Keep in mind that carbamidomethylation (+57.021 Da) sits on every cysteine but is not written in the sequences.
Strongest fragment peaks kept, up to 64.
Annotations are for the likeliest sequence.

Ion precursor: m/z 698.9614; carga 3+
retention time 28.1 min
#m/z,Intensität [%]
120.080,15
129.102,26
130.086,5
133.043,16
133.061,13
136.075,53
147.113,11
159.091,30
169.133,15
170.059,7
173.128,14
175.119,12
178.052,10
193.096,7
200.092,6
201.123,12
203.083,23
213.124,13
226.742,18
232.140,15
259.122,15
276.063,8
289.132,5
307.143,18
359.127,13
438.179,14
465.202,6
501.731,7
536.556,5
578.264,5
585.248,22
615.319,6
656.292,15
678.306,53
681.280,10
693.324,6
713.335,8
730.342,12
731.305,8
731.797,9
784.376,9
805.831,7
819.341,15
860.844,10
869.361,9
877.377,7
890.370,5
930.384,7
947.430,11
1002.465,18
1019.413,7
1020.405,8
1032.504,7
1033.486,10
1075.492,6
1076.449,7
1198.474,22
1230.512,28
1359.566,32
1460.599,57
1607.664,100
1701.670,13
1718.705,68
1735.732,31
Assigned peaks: 120.08 = imm. F | 133.04 = imm. C(cam) | 175.12 = y1 | 201.12 = a2 | 877.38 = y6 | 1230.51 = y9 | 1359.57 = y10 | 1460.60 = y11 | 1607.66 = y12 | 1718.71 = y13-NH3 | 1735.73 = y13
Peptide call: EVMQFTEHTDCECRPR 99%
Modified residues: only the fixed ones; Molecular formula: C84H131N27O30S3; Bonds covered: 7 of 15; Source protein: BATXVEGF2 (A0A1L8D651); Protein positions: 105-120; Order taken from the database: E1-M3, H8-D10, C11-P15

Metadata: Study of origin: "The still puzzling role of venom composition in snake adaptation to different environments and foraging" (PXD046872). Venoms from five sympatric pit viper species (Bothrocophias hyoprora, Bothrops taeniatus, Bothrops bilineatus smaragdinus, Bothrops brazili, Bothrops atrox) collected in the wild in the Amazon rainforest were compared. The aim was to see whether venom composition relates to arboreal versus terrestrial habitat or to species dispersal. Venom gland transcriptomes served as the database for shotgun proteomics of venoms pooled per species, each injected three times. Sample details: material: venom (pooled per species); extract: in-solution tryptic digest (FASP); setting: wild-caught, Amazon rainforest. Proteins were cut into peptides with trypsin. The spectra were recorded on Orbitrap Exploris 480.